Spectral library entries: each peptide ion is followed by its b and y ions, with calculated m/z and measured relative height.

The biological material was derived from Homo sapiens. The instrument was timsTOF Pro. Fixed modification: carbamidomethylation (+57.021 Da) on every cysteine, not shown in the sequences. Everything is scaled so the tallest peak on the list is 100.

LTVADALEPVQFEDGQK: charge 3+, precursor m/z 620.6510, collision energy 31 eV
332.193: I = 100 = y3
447.220: I = 43 = y4
500.271: I = 50 = b5
576.262: I = 32 = y5
684.393: I = 53 = b7
723.331: I = 40 = y6
813.435: I = 49 = b8
851.389: I = 48 = y7
1047.510: I = 33 = y9
1176.553: I = 57 = y10

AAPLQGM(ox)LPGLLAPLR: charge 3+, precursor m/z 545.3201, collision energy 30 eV
385.256: I = 64 = y3
418.771: I = 74 = y8²⁺
456.293: I = 46 = y4
481.277: I = 56 = b5
569.377: I = 36 = y5
682.461: I = 70 = y6
685.334: I = 48 = b7
739.482: I = 100 = y7
798.418: I = 14 = b8
836.535: I = 66 = y8
952.492: I = 48 = b10
1153.676: I = 32 = y11
1394.819: I = 48 = y13

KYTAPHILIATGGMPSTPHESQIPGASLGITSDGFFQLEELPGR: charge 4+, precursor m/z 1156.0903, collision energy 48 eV
329.193: I = 90 = y3
442.277: I = 73 = y4
464.250: I = 48 = b4
571.320: I = 82 = y5
698.362: I = 40 = b6
700.362: I = 70 = y6
798.389: I = 100 = y14²⁺
813.446: I = 52 = y7
941.505: I = 39 = y8
1052.038: I = 74 = b20²⁺
1088.573: I = 49 = y9
1096.055: I = 62 = y21²⁺
1159.583: I = 66 = b22²⁺
1216.126: I = 74 = b23²⁺
1216.626: I = 47 = y23²⁺
1235.642: I = 59 = y10
1292.663: I = 58 = y11
1407.690: I = 37 = y12
1457.250: I = 47 = b29²⁺
1494.722: I = 76 = y13
1564.316: I = 43 = b31²⁺
1638.867: I = 19 = b16

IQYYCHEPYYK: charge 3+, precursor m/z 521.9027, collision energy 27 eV
310.176: I = 83 = y2
473.239: I = 74 = y3
498.716: I = 77 = y7²⁺
570.292: I = 100 = y4
661.779: I = 77 = y9²⁺
725.808: I = 51 = y10²⁺
728.307: I = 84 = b5
836.394: I = 63 = y6
996.424: I = 31 = y7
1159.488: I = 42 = y8
1322.551: I = 48 = y9

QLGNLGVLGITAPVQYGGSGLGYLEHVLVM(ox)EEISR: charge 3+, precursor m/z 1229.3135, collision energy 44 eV
413.214: I = 54 = b4
504.278: I = 33 = y4
679.343: I = 43 = y11²⁺
682.388: I = 89 = b7
780.356: I = 46 = y6
795.472: I = 47 = b8
852.494: I = 61 = b9
965.578: I = 45 = b10
1031.517: I = 55 = y19²⁺
1066.625: I = 41 = b11
1228.635: I = 72 = y10
1275.139: I = 65 = y23²⁺
1310.657: I = 50 = y24²⁺
1446.234: I = 100 = y27²⁺

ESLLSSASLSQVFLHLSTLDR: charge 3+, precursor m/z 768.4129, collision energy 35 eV
664.870: I = 65 = y11²⁺
704.394: I = 37 = y6
708.386: I = 52 = y12²⁺
841.453: I = 44 = y7
843.962: I = 71 = y15²⁺
887.478: I = 29 = y16²⁺
888.467: I = 65 = b9
930.994: I = 65 = y17²⁺
954.537: I = 100 = y8
975.499: I = 15 = b10
987.536: I = 35 = y18²⁺
1044.078: I = 75 = y19²⁺
1101.605: I = 27 = y9
1415.764: I = 15 = y12